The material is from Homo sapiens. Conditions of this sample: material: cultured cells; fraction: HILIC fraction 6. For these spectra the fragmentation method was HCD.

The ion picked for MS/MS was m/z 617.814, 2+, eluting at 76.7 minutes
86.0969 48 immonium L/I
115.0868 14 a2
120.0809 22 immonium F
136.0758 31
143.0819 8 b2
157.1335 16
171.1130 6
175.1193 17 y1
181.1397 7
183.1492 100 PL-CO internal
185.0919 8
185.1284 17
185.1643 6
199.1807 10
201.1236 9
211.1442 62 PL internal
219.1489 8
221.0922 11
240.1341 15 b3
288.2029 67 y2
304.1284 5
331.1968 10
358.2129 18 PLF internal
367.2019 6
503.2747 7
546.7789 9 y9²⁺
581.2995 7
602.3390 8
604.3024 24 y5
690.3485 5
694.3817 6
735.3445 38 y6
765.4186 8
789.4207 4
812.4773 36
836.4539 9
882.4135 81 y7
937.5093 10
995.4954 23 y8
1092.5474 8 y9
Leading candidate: AAPLFMSNDLR
Probability: 99%
Chemical formula: C54H87N15O16S; Calculated mass: 1233.6176 Da; Bond coverage: 7 of 10; Protein match: Alpha-galactosidase A (GLA, P06280); Protein's organism: Homo sapiens; Precursor neutral mass: 1233.613 Da; Order not shown by the fragments: S7-D9